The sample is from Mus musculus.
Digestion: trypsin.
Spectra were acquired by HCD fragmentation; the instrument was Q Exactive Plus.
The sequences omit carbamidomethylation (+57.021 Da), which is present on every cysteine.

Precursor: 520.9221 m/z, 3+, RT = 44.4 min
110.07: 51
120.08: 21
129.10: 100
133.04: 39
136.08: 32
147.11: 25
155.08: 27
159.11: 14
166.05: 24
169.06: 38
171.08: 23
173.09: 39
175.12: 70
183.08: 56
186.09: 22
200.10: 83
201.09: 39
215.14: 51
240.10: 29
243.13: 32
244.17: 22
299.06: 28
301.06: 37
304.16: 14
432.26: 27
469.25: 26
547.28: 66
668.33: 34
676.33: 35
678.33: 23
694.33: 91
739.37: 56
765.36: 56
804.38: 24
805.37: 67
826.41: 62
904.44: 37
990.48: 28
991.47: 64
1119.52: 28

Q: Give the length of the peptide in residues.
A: Length: 13 residues.

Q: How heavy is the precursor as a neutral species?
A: Applying (m/z − 1.00728) × 3 yields 1559.744 Da.

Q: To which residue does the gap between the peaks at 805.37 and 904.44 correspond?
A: The interval measures 99.07 and matches valine (V), residue mass 99.07.

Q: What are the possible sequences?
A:
* AQLEQSVEEN(deam)KER: firm, 99%

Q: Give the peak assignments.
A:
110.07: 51 ?
120.08: 21 ?
129.10: 100 ?
133.04: 39 ?
136.08: 32 ?
147.11: 25 ?
155.08: 27 ?
159.11: 14 ?
166.05: 24 ?
169.06: 38 ?
171.08: 23 ?
173.09: 39 ?
175.12: 70 y1
183.08: 56 b2-17
186.09: 22 ?
200.10: 83 b2
201.09: 39 ?
215.14: 51 ?
240.10: 29 ?
243.13: 32 ?
244.17: 22 ?
299.06: 28 ?
301.06: 37 ?
304.16: 14 y2
432.26: 27 y3
469.25: 26 ?
547.28: 66 y4
668.33: 34 ?
676.33: 35 y5
678.33: 23 ?
694.33: 91 ?
739.37: 56 ?
765.36: 56 ?
804.38: 24 ?
805.37: 67 y6
826.41: 62 ?
904.44: 37 y7
990.48: 28 ?
991.47: 64 y8
1119.52: 28 y9

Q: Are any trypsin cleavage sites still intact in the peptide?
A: Missed sites: 1, after K11.

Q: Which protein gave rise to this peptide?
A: Neurabin-2 (Ppp1r9b, Q6R891), residues 707 to 719.